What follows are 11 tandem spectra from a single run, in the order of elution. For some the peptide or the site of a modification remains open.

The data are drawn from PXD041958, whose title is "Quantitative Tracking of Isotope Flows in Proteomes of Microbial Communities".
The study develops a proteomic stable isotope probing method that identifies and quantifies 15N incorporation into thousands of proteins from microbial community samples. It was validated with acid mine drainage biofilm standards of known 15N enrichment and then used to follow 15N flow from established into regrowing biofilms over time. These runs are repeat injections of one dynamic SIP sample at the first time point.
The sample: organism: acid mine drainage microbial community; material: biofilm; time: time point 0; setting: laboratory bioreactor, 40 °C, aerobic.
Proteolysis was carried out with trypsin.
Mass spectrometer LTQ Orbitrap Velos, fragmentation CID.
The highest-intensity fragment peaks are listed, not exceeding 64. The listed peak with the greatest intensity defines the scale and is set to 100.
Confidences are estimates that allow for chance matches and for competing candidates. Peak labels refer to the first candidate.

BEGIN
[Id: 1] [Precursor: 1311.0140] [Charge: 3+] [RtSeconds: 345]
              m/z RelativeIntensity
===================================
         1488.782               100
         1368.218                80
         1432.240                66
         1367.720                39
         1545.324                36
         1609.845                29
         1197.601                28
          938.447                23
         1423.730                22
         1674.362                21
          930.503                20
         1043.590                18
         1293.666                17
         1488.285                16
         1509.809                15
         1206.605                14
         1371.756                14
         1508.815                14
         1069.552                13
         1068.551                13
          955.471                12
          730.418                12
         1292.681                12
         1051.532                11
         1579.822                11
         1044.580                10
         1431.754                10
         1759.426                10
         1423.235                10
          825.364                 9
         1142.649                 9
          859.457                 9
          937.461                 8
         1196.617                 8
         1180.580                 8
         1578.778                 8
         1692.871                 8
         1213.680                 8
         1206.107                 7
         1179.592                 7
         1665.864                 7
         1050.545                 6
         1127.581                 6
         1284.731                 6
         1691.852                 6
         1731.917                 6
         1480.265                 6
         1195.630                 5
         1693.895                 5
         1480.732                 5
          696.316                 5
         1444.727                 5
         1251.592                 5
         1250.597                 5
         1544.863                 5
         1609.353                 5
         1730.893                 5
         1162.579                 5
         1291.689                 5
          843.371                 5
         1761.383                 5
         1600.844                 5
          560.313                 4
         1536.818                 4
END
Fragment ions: 560.313 y5 | 730.418 y7 +GI | 859.457 y8 +E | 930.503 y9 +A | 1043.590 y10 +I | 1142.649 y11 +V | 1213.680 y12 +A | 1284.731 y13 +A | 1371.756 y14 +S | 1508.815 y15 +H | 1206.107 y24^2 | 1367.720 y27^2 +LPL | 1432.240 y28^2 +Q(+0.98) | 1488.782 y29^2 +I | 1545.324 y30^2 +I | 1609.845 y31^2 +E | 1674.362 y32^2 +E | 1730.893 y33^2 +L | 1759.426 y34^2 +G | 955.471 b9 | 1068.551 b10 +I | 1197.601 b11 +Q(+0.98) | 1444.727 b28^2 | 1423.235 y28-H2O^2 | 1423.730 y28-NH3^2 | 1480.265 y29-NH3^2 | 1600.844 y31-H2O^2 | 1665.864 y32-NH3^2 | 696.316 b7-NH3 | 825.364 b8-NH3 | 937.461 b9-H2O | 938.447 b9-NH3 | 1050.545 b10-H2O | 1051.532 b10-NH3 | 1179.592 b11-H2O | 1180.580 b11-NH3 | 1292.681 b12-H2O | 1293.666 b12-NH3 | 1069.552 b10 13C | 1206.605 y24^2 13C | 1368.218 y27^2 13C | 1509.809 y15 13C
Top candidate: LGNQ(+0.98)GLEEIIQ(+0.98)LPLSAEESSQLAHSAAVIAEGISALNR (prob. 0.55); alternatively LGN(+0.98)QGLEEIIQ(+0.98)LPLSAEESSQLAHSAAVIAEGISALNR (prob. 0.30); alternatively LGNQ(+0.98)GLEEIIQLPLSAEESSQ(+0.98)LAHSAAVIAEGISALNR (prob. 0.10)
The doubt is over which residue is modified.
Observed mass: 3930.020 Da

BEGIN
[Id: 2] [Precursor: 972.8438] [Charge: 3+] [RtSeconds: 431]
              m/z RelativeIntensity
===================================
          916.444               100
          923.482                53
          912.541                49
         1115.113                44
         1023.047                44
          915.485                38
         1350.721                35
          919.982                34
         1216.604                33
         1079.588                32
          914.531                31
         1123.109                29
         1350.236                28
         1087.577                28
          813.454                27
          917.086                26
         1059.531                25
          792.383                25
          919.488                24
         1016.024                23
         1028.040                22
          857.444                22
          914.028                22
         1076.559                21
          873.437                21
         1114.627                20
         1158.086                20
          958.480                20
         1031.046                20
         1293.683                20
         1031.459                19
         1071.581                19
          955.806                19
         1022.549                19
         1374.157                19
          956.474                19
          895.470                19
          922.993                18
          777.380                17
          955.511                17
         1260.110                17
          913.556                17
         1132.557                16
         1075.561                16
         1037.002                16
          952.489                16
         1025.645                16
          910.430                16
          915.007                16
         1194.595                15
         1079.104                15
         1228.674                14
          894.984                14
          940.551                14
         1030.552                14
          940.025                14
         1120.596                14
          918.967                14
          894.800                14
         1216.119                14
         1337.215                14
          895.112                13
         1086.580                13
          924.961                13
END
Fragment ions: no ion series assigned
Top candidate: none found
Observed mass: 2915.510 Da

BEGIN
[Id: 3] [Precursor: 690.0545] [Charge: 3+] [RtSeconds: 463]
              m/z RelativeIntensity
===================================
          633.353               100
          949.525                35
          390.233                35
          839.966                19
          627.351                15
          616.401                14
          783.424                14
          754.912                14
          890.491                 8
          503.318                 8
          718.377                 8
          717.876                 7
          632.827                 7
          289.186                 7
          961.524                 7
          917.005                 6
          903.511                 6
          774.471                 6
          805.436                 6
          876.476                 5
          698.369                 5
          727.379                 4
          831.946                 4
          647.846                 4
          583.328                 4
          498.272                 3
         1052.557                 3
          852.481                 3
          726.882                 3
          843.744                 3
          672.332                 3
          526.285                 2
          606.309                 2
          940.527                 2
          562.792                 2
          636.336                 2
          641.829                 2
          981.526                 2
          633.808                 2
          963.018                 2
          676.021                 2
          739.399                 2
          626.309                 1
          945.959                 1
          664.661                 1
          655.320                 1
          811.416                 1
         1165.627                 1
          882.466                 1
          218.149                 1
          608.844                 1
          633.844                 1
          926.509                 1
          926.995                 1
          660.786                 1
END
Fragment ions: 218.149 y2 +AK | 289.186 y3 +A | 390.233 y4 +T | 503.318 y5 +L | 616.401 y6 +I | 774.471 y8 +SA | 903.511 y9 +Q(+0.98) | 608.844 y12^2 +EAL | 949.525 y18^2 | 633.353 y18^3 | 626.309 b6 | 739.399 b7 +L | 852.481 b8 +I | 981.526 b9 +E | 1052.557 b10 +A | 940.527 y18-H2O^2
Top candidate: GIPQETLIEALQ(+0.98)SAILTAAK (prob. 0.99)
Modified residues: deamidation on Q12; Mass error: -2.3 ppm; Bond coverage: 13 of 19; Observed mass: 2067.142 Da

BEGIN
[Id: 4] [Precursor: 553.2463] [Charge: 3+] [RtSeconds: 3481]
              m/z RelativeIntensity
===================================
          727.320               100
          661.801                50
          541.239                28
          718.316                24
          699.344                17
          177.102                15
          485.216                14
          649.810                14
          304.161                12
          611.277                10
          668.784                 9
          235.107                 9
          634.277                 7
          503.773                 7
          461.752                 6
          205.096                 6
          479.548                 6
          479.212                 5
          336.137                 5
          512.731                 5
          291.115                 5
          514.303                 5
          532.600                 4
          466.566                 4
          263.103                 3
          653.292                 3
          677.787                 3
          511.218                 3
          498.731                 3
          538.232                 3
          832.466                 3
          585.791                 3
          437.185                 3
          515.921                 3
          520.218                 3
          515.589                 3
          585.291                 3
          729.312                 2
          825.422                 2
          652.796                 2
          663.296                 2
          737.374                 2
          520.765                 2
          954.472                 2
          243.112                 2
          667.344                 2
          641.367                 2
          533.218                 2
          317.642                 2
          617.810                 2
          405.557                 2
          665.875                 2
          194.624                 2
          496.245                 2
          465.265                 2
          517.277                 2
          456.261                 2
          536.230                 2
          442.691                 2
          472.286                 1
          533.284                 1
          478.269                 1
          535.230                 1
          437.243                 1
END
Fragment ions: 304.161 y2 +Q(+0.98)R | 634.277 y5 +TND | 317.642 y5^2 | 442.691 y7^2 +SY | 511.218 y8^2 +H | 611.277 y10^2 +TV | 661.801 y11^2 +T | 727.320 y12^2 +M | 485.216 y12^3 | 205.096 b2 +GF | 336.137 b3 +M | 437.185 b4 +T | 538.232 b5 +T | 512.731 b9^2 | 677.787 b12^2 +TND | 652.796 y11-H2O^2 | 653.292 y11-NH3^2 | 718.316 y12-H2O^2 | 520.218 b5-H2O | 668.784 b12-H2O^2 | 177.102 a2
Top candidate: GFMTTVHSYTNDQ(+0.98)R (prob. 0.99)
Modified residues: deamidation on Q13; Mass error: -1.9 ppm; Bond coverage: 8 of 13; Observed mass: 1656.717 Da

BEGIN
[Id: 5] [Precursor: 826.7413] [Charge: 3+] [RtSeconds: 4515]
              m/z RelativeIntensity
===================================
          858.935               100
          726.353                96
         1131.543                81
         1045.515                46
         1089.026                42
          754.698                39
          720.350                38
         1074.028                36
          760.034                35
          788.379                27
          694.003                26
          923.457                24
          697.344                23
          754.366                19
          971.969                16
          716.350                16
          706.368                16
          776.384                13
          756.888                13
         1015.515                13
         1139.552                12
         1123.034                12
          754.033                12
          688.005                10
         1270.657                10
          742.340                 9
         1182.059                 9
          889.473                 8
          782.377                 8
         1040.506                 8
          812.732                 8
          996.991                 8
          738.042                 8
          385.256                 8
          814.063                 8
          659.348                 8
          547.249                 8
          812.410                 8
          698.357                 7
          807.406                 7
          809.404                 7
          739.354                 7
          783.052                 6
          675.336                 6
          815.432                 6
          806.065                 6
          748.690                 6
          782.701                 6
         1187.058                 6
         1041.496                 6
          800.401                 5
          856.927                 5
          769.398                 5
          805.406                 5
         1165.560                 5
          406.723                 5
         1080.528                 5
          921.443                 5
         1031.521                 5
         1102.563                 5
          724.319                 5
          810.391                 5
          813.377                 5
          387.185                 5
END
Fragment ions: 547.249 y5 | 675.336 y6 +K | 776.384 y7 +T | 889.473 y8 +L | 856.927 y15^2 | 921.443 y16^2 +E | 971.969 y17^2 +T | 1040.506 y18^2 +H | 1089.026 y19^2 +P | 726.353 y19^3 | 1139.552 y20^2 +T | 760.034 y20^3 | 1080.528 y19-NH3^2
Top candidate: SITPHTEFEAEAYILTKEEGGR (prob. 0.90)
Modified residues: none; Mass error: -2.2 ppm; Bond coverage: 10 of 21; Observed mass: 2477.202 Da

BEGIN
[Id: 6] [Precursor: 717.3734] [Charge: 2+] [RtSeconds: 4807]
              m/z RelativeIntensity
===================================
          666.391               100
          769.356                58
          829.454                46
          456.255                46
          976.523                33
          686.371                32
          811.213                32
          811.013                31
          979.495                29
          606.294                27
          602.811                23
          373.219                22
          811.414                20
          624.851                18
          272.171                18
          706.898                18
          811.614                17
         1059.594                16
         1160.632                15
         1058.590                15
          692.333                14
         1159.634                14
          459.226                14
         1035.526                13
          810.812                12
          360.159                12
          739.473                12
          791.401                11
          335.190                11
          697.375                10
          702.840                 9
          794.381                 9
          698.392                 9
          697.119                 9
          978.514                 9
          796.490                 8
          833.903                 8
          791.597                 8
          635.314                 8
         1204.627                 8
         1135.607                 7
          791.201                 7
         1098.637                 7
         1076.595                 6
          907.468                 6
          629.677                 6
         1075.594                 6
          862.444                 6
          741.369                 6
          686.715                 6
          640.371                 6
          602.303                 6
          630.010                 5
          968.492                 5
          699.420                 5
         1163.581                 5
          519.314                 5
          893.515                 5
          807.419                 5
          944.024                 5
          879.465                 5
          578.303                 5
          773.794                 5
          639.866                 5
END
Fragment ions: 794.381 y6 | 907.468 y7 +I | 978.514 y8 +A | 1035.526 y9 +G | 640.371 b7 | 635.314 b12-H2O^2
Top candidate: LGQ(+0.98)VGAIFDTFHK (prob. 0.65); alternatively anything else (prob. 0.35)
Observed mass: 1432.732 Da

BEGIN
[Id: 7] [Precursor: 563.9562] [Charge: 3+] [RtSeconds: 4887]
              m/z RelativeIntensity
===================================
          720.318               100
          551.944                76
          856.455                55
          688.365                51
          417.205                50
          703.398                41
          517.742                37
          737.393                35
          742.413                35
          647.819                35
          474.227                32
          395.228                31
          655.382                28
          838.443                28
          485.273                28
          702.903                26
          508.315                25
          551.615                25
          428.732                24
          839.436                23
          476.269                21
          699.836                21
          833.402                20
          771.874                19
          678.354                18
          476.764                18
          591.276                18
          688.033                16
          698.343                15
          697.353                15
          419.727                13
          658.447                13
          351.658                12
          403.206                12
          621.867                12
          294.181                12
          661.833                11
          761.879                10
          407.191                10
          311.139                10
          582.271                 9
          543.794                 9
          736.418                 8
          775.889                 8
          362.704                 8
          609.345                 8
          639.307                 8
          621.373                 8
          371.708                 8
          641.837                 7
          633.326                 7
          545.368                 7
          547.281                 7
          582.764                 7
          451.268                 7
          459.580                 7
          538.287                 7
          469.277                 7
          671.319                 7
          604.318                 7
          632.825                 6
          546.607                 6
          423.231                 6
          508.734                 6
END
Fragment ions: 294.181 y2 +FK | 395.228 y3 +T | 508.315 y4 +L | 655.382 y5 +F | 742.413 y6 +S | 371.708 y6^2 | 856.455 y7 +N | 428.732 y7^2 | 485.273 y8^2 +I | 641.837 y11^2 +PSE | 407.191 b3 +KDY | 591.276 b5 +PS | 720.318 b6 +E | 833.402 b7 +I | 417.205 b7^2 | 474.227 b8^2 +N | 517.742 b9^2 +S | 647.819 b11^2 +FL | 698.343 b12^2 +T | 771.874 b13^2 +F | 362.704 y6-H2O^2 | 838.443 y7-H2O | 839.436 y7-NH3 | 419.727 y7-H2O^2 | 476.269 y8-H2O^2 | 476.764 y8-NH3^2 | 632.825 y11-H2O^2 | 633.326 y11-NH3^2 | 351.658 b6-H2O^2 | 508.734 b9-H2O^2 | 582.271 b10-H2O^2 | 582.764 b10-NH3^2 | 639.307 b11-NH3^2
Top candidate: KDYPSEINSFLTFK at M+1 (prob. 0.99)
Modified residues: none; Bond coverage: 10 of 13; Observed mass: 1688.847 Da (M+1 peak)

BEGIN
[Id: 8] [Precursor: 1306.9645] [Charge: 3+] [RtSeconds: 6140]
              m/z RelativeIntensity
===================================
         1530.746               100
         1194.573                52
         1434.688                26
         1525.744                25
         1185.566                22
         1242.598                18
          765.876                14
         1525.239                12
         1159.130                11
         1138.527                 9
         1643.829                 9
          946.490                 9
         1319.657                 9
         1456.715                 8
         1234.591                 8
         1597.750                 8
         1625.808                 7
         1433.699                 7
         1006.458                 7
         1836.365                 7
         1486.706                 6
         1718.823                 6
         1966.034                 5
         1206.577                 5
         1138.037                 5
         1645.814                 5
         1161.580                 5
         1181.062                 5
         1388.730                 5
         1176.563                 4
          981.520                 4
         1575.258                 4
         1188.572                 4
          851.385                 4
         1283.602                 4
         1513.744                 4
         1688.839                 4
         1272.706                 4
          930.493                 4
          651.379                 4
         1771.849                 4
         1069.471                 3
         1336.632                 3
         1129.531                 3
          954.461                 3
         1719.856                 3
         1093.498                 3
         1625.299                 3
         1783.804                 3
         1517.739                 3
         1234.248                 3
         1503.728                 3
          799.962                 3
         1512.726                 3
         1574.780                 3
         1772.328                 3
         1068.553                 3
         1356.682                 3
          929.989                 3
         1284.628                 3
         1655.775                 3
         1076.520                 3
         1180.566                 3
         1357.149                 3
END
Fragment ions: 946.490 y8 | 1336.632 y11 +NFE | 1433.699 y12 +P | 1530.746 y13 +P | 765.876 y13^2 | 1643.829 y14 +L | 929.989 y16^2 +SK | 1242.598 y21^2 | 1456.715 y25^2 | 1525.239 y26^2 +H | 1574.780 y27^2 +V | 1625.299 y28^2 +T | 1006.458 b9 | 1093.498 b10 +S | 1206.577 b11 +L | 1319.657 b12 +I | 1434.688 b13 +D | 1597.750 b14 +Y | 1783.804 b16 +GE | 1138.037 b20^2 | 1194.573 b21^2 +L | 1486.706 b26^2 | 1512.726 y13-H2O | 1625.808 y14-H2O | 851.385 b8-H2O | 1188.572 b11-H2O | 1129.531 b20-NH3^2 | 1185.566 b21-H2O^2 | 1234.591 b22-NH3^2 | 930.493 y16^2 13C | 1525.744 y26^2 13C
Top candidate: AFTYGETVHSLIDYGEFESKLPPNFEPVEMIETK at M+1 (prob. 0.90)
Modified residues: none; Bond coverage: 16 of 33; Observed mass: 3917.872 Da (M+1 peak)

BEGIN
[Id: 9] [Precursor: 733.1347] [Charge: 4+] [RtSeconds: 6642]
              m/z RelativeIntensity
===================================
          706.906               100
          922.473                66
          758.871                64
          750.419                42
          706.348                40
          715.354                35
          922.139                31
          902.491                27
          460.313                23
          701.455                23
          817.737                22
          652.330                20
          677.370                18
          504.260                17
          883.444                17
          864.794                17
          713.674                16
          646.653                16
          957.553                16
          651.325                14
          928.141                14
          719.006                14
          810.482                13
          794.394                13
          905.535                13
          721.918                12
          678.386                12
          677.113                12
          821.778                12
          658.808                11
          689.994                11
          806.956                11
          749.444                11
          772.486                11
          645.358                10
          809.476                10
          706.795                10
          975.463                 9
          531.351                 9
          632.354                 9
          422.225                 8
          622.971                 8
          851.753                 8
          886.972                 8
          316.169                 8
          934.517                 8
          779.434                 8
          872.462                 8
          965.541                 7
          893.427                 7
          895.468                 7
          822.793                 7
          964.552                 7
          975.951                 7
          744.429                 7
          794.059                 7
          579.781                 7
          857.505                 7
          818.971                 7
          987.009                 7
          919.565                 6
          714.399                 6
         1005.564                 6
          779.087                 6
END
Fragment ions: 460.313 y4 | 531.351 y5 +A | 701.455 y7 +GL | 772.486 y8 +A | 678.386 y14^2 | 706.906 y15^2 +G | 750.419 y16^2 +S | 806.956 y17^2 +L | 316.169 b3 +MIA | 957.553 y10-NH3
Top candidate: MIAPEGPVYQ(+0.98)AGTLSGNPVAMAAGLATLVK at M+1 (prob. 0.90)
Modified residues: deamidation on Q10; Bond coverage: 9 of 29; Observed mass: 2928.510 Da (M+1 peak)

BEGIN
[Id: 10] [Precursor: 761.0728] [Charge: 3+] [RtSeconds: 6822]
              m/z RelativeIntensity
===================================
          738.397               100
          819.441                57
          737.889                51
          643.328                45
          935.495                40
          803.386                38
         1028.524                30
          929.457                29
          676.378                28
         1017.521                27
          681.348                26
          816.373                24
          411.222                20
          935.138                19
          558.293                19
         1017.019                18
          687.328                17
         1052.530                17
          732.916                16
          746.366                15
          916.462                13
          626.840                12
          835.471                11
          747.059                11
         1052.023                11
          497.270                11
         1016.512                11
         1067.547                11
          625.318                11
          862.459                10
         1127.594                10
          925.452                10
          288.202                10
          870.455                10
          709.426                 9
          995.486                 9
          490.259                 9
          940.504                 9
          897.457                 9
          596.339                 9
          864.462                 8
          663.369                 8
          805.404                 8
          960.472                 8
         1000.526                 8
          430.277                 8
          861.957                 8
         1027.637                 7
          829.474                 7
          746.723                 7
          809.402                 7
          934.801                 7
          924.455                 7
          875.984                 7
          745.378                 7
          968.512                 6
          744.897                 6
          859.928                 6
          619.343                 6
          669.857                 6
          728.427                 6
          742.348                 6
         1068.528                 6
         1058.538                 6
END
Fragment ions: 411.222 y3 +YTK | 558.293 y4 +F | 687.328 y5 +E | 816.373 y6 +E | 929.457 y7 +I | 1028.524 y8 +V | 1127.594 y9 +V | 819.441 y14^2 | 875.984 y15^2 +I | 940.504 y16^2 +E | 643.328 b6 | 625.318 b6-H2O | 738.397 b7-H2O | 497.270 internal-PATQV | 596.339 internal-PATQVV
Top candidate: GTIEEILPATQVVIEEFYTK at M+1 (prob. 0.99)
Modified residues: none; Bond coverage: 10 of 19; Observed mass: 2280.197 Da (M+1 peak)

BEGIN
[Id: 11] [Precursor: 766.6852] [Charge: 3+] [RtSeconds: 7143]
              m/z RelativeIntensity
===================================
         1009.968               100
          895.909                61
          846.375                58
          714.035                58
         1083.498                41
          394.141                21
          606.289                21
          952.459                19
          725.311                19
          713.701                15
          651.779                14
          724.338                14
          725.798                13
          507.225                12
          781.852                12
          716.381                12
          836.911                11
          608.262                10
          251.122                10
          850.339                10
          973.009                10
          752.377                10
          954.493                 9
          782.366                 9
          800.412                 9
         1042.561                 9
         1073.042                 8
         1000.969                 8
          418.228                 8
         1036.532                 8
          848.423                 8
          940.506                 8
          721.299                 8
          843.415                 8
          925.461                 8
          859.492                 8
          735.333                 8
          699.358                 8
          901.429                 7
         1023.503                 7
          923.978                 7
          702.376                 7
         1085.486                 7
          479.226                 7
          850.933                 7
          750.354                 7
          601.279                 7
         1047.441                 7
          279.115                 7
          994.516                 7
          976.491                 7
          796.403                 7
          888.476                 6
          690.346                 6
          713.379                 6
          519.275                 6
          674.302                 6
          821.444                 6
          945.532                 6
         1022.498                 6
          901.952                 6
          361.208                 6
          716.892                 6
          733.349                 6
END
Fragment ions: 721.299 y6 | 850.339 y7 +E | 608.262 y10^2 +HLD | 651.779 y11^2 +S | 725.311 y12^2 +F | 781.852 y13^2 +I | 895.909 y15^2 +VE | 952.459 y16^2 +L | 1009.968 y17^2 +D | 1083.498 y18^2 +F | 279.115 b2 +MF | 394.141 b3 +D | 507.225 b4 +L | 606.289 b5 +V | 735.333 b6 +E | 848.423 b7 +I | 724.338 b12^2 | 846.375 b14^2 +ED | 1047.441 b17^2 +DWT | 1000.969 y17-H2O^2 | 601.279 b10-H2O^2 | 251.122 a2 | 479.226 a4
Top candidate: MFDLVEIFSHLDEDDWTGK at M+1 (prob. 0.99)
Modified residues: none; Bond coverage: 13 of 18; Observed mass: 2297.034 Da (M+1 peak)